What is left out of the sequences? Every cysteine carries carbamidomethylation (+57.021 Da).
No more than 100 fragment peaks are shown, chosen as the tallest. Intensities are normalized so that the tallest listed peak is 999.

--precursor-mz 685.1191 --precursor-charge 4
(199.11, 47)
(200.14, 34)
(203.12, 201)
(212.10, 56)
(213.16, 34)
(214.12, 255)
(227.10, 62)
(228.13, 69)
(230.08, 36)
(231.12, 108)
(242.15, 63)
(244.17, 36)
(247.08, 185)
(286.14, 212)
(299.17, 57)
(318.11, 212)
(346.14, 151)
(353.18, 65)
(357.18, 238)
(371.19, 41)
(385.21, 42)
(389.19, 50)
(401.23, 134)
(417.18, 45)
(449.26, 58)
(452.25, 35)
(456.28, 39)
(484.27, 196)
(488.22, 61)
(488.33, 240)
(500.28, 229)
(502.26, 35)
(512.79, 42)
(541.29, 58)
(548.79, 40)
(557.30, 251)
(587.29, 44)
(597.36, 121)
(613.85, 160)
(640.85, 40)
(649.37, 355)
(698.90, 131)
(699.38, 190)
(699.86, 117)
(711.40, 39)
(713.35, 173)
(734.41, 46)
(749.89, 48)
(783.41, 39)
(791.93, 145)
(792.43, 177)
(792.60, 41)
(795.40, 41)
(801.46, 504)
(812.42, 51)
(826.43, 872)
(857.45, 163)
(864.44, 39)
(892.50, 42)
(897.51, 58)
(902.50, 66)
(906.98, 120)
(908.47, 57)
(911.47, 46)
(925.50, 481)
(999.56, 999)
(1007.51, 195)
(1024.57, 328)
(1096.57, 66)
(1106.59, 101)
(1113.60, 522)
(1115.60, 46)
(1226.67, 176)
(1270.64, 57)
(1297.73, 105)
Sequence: IP[Oxidation]SAVLNDVVMDAVAINPTPTDKGKR - 99%
Modifications: oxidation on P2; Elemental formula: C118H201N33O39S; Bond coverage: 17 of 25; From protein: GTPase Der (der, Q8DS90); Position in protein: 354-379; Species: Streptococcus mutans; Neutral mass: 2736.447 Da
Fragment assignments: internal PT (199.11), internal LN-CO (200.14), internal VM-CO (203.12), internal NP (212.10), internal VL (213.16), internal LN (228.13), internal ND (230.08), internal VM (231.12), internal AVA (242.15), internal MD (247.08), internal DAV (286.14), internal AIN (299.17), internal MDA (318.11), internal VMD (346.14), internal DAVA (357.18), b(4) (385.21), y(7) 2+ (401.23), internal VMDA (417.18), a(5) (456.28), b(5) (484.27), y(4) (488.33), y(9) 2+ (500.28), y(10)-NH3 2+ (548.79), y(10) 2+ (557.30), b(6) (597.36), y(11) 2+ (613.85), y(12)-NH3 2+ (640.85), y(12) 2+ (649.37), y(13) 2+ (698.90), b(7) (711.40), y(14) 2+ (734.41), y(15)-NH3 2+ (783.41), y(15) 2+ (791.93), y(15) 2+ isotope (792.43), y(7) (801.46), b(8) (826.43), y(16) 2+ (857.45), a(9) (897.51), y(8) (902.50), y(17) 2+ (906.98), b(9)-NH3 (908.47), b(9) (925.50), y(9) (999.56), b(10) (1024.57), y(10)-NH3 (1096.57), y(10) (1113.60), y(11) (1226.67), b(12) (1270.64), y(12) (1297.73)

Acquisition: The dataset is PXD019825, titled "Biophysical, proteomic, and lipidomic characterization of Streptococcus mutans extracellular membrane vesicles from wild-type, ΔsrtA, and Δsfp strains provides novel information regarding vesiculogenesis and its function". The sample was prepared from Streptococcus mutans serotype C. Recorded for this sample: material: cytoplasmic membrane; medium: Terleckyj defined medium; genotype: srtA deletion. The protease here was trypsin. Instrument used: Q Exactive HF.